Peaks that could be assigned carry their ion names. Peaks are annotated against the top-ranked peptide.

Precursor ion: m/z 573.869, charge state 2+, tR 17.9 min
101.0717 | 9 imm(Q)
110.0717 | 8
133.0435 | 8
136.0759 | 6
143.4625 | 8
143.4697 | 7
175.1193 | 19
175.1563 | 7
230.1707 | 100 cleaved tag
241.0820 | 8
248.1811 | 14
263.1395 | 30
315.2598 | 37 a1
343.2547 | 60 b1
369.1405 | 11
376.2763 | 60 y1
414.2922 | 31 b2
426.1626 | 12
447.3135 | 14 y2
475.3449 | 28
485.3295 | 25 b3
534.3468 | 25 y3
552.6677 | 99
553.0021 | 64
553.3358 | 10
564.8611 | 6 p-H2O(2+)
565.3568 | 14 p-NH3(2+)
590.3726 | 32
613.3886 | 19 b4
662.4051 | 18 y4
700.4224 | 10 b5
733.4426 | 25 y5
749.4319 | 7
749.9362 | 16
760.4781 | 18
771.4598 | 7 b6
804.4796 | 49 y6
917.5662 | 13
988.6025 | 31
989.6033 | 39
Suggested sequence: [TMT6plex]-IAAQSAK[TMT6plex]
Assignment confidence: 99%
Molecular formula: C45[13C]8H93N11[15N]2O14; Calculated monoisotopic mass: 1145.7174 Da; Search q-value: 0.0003; Protein: Transcription termination/antitermination protein NusA (nusA, A0A6P1ZGN3); Protein positions: 105-111; Protein's organism: Oceanidesulfovibrio marinus; Residues the ladder does not order: none

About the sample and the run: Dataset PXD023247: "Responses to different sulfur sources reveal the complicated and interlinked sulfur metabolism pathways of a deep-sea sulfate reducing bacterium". The sample under study is from Oceanidesulfovibrio marinus. Conditions of this sample: run type: fraction series; strain: CS1; material: cells. Digestion of the proteins employed trypsin. For these measurements the instrument was Q Exactive Plus and fragmentation was done by HCD.